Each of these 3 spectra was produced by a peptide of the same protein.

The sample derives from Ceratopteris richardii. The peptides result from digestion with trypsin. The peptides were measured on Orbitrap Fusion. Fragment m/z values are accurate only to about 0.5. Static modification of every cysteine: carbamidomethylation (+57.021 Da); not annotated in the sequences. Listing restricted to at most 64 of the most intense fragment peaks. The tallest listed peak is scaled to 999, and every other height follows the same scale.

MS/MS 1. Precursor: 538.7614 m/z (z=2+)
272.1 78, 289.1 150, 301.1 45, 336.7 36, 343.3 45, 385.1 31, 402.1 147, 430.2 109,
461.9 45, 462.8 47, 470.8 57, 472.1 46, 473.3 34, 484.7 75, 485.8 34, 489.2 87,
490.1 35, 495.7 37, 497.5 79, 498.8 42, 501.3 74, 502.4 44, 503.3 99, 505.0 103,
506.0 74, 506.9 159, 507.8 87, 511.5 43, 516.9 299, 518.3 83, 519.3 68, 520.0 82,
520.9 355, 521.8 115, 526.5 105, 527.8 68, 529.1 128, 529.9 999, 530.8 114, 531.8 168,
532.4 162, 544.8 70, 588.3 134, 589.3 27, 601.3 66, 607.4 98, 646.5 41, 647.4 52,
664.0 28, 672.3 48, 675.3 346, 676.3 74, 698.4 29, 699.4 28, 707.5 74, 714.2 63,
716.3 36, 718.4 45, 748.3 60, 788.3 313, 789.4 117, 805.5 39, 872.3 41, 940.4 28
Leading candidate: CQLSSASAPR - 99%
Assignments:
343.3	y3
430.2	y4
588.3	y6
675.3	y7
788.3	y8
289.1	b2
402.1	b3
489.2	b4
647.4	b6
385.1	b3-NH3
472.1	b4-NH3
716.3	b7-H2O
529.9	precursor-H2O++
490.1	b4 13C
589.3	y6 13C
676.3	y7 13C
789.4	y8 13C

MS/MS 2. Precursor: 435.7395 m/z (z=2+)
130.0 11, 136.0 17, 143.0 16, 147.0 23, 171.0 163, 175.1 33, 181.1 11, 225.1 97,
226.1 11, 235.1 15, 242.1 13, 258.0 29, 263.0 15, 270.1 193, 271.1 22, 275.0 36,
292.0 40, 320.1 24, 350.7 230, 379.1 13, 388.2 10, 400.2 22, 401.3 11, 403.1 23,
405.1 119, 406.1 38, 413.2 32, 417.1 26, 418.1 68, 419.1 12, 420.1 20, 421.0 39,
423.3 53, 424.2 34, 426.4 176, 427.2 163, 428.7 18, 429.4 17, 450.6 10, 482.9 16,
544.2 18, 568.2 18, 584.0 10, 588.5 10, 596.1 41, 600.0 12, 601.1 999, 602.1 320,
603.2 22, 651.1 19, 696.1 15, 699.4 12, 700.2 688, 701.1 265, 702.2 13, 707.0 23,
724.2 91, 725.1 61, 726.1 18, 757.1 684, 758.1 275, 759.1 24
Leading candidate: LGVYYQK - 98%
Assignments:
147.0	y1
275.0	y2
601.1	y4
700.2	y5
350.7	y5++
757.1	y6
171.0	b2
270.1	b3
596.1	b5
724.2	b6
258.0	y2-NH3
420.1	y3-H2O
421.0	y3-NH3
405.1	a4
426.4	precursor-H2O++
602.1	y4 13C
701.1	y5 13C
758.1	y6 13C

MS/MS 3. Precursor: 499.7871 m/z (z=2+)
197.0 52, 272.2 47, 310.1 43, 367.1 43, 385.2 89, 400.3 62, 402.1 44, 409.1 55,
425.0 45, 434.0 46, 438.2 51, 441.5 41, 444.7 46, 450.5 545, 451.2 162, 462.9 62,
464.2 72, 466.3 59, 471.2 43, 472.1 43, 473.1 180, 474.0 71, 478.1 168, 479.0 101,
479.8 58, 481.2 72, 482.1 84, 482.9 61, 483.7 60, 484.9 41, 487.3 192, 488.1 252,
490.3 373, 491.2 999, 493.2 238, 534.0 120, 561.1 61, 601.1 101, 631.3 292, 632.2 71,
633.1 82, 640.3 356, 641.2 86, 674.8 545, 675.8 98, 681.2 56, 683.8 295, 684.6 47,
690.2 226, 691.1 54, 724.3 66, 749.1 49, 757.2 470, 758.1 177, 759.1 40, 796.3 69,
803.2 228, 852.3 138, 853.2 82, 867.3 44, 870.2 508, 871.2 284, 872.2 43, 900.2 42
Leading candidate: KLGVYYQK - 98%
Assignments:
438.2	y3
601.1	y4
757.2	y6
870.2	y7
561.1	b5
724.3	b6
852.3	b7
490.3	precursor-H2O++
758.1	y6 13C
853.2	b7 13C
871.2	y7 13C

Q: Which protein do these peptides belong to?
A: Tyrosinase copper-binding domain-containing protein (KP509_05G097300, A0A8T2UP64).

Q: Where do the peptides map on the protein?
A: CQLSSASAPR (41-50), KLGVYYQK (372-379), LGVYYQK (373-379).

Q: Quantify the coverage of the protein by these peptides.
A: 18 of 544 residues (3%).